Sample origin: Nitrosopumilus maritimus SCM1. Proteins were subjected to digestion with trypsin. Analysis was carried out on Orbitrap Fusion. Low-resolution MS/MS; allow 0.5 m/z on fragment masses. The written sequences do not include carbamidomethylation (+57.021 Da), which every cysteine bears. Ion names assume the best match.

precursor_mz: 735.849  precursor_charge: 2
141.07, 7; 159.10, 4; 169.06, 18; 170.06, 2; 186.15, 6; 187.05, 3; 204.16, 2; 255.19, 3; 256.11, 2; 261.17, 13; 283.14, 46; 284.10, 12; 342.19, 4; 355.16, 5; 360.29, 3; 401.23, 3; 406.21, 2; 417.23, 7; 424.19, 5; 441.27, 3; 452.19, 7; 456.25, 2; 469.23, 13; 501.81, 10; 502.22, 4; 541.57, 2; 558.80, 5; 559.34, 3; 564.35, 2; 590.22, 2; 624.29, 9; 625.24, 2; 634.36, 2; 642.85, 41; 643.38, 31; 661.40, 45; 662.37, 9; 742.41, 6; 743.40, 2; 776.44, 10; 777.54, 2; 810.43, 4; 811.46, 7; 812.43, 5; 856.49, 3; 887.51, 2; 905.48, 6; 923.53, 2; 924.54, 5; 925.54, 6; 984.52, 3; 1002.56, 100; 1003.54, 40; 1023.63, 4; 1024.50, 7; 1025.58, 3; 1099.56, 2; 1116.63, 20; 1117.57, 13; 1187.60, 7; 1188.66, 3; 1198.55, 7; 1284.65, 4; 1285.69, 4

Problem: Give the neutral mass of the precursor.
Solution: (m/z − 1.00728) × 2 = 1469.683 Da.

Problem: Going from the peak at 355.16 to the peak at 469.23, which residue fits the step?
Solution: Observed difference: 114.07. Matching residue: asparagine (N). Residue mass: 114.04.

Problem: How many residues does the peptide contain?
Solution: The peptide has 15 residues.

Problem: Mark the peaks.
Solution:
m/z 204.16: y2
m/z 261.17: y3
m/z 360.29: y4
m/z 417.23: y5
m/z 564.35: y6
m/z 661.40: y7
m/z 776.44: y8
m/z 905.48: y9
m/z 1002.56: y10
m/z 501.81: y10(2+)
m/z 1116.63: y11
m/z 558.80: y11(2+)
m/z 1187.60: y12
m/z 1284.65: y13
m/z 642.85: y13(2+)
m/z 355.16: b4
m/z 469.23: b5
m/z 810.43: b8
m/z 186.15: y2-H2O
m/z 342.19: y4-H2O
m/z 887.51: y9-H2O
m/z 984.52: y10-H2O
m/z 1099.56: y11-NH3
m/z 169.06: b2-H2O
m/z 452.19: b5-NH3
m/z 159.10: a2
m/z 441.27: a5
m/z 662.37: y7 iso1
m/z 777.54: y8 iso1
m/z 1003.54: y10 iso1
m/z 1117.57: y11 iso1
m/z 1188.66: y12 iso1

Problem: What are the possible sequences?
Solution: {"GEPANPEDPFGVGGK": "99%"}

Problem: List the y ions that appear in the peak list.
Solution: y2, y3, y4, y5, y6, y7, y8, y9, y10, y11, y12 and y13.

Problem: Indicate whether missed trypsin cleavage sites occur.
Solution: No, none.

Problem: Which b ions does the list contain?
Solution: b4, b5 and b8.

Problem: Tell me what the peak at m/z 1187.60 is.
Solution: m/z 1187.60 is labelled y12, which refers to the last 12 residues (ANPEDPFGVGGK), charge 1+.